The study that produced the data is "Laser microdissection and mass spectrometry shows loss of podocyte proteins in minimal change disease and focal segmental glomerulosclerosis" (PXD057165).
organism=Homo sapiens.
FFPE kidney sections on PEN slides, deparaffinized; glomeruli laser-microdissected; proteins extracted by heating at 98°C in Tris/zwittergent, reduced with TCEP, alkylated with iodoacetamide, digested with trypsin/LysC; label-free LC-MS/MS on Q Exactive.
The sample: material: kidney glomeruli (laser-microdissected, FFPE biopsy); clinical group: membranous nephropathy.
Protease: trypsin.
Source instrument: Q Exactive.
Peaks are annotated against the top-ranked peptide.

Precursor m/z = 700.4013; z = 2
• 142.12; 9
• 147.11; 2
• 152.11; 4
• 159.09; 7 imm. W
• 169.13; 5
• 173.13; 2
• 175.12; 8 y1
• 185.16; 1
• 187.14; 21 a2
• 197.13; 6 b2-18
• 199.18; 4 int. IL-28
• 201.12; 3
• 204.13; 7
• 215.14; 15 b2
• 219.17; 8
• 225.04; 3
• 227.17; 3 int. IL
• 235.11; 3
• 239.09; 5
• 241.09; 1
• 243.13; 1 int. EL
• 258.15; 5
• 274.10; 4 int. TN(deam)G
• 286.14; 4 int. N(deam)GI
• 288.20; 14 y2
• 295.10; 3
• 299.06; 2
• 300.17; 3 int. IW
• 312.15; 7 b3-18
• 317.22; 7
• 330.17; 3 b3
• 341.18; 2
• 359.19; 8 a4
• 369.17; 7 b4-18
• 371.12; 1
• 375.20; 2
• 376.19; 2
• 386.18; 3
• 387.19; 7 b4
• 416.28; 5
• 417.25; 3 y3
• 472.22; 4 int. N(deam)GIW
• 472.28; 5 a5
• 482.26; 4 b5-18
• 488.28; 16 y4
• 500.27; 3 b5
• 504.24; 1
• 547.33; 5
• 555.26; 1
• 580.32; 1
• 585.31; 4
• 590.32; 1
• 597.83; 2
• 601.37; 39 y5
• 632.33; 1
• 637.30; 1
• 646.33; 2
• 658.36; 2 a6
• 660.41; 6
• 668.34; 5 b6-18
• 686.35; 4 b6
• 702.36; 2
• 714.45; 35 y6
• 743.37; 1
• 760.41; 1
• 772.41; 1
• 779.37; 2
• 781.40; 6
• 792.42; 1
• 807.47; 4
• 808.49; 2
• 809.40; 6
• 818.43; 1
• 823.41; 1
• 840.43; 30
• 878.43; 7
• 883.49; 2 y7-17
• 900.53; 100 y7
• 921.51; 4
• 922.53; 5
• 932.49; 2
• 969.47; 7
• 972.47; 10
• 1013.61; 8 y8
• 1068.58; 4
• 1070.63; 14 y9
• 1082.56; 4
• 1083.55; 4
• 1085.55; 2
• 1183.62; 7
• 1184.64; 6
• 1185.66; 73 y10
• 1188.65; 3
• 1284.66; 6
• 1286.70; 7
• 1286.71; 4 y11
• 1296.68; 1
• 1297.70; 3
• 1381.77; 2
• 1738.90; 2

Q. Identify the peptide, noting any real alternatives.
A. LTN(deam)GIWILAELR (confidence 0.99)

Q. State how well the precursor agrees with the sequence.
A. m/z calculated: 700.4008. Resulting error: +0.7 ppm.

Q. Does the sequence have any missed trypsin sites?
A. No missed cleavages.

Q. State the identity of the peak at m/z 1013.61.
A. m/z 1013.61 is due to y8, that is, the last 8 residues (IWILAELR), charge 1+.

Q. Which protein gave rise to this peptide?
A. AP-2 complex subunit beta (AP2B1, P63010), residues 893 to 904.